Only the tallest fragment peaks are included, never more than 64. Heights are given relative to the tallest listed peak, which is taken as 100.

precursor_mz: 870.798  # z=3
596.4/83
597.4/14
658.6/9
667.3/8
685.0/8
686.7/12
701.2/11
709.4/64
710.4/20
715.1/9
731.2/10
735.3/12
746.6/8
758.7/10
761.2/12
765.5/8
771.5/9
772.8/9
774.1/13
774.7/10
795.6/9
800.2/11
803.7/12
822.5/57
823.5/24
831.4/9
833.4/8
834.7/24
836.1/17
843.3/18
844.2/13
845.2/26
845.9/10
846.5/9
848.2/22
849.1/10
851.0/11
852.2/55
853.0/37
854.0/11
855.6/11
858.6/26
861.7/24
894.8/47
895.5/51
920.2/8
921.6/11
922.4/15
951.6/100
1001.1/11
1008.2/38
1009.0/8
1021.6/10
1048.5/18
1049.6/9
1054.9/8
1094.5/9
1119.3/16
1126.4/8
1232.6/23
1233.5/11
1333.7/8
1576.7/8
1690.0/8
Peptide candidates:
#1 GYAGEEQLAEALTGADLVIIPAGVPR (probable)
Modified residues: none | Calculated monoisotopic mass: 2609.3701 Da | Share of listed intensity explained: 51% | Bonds covered: 12 of 25 | Organism: Ceratopteris richardii | Residues whose order the peaks leave open: G1-Q7, G14-D16, P21-R26
Ion assignments: 951.6 b19(2+); 596.4 y6; 709.4 y7; 822.5 y8; 894.8 b18(2+); 1008.2 b20(2+); 823.5 y8 13C; 1232.6 b12; 848.2 b8; 710.4 y7 13C; 1048.5 b10; 597.4 y6 13C; 735.3 b7; 1233.5 b12 13C; 921.6 y9; 849.1 b8 13C; 831.4 b8-17; 1049.6 b10 13C; 846.5 y17(2+); 1576.7 b16; 746.6 y15(2+); 1333.7 b13; 667.3 b13(2+); 1690.0 b17

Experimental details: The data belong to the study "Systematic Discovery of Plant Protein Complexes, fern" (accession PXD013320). Organism: Ceratopteris richardii. Sample conditions: run type: fraction series; material: frond extract; extract: native extract, size exclusion chromatography. The peptides come from proteins digested with trypsin. MS instrument: Orbitrap Fusion. MS2 resolution: low (0.5 m/z tolerance).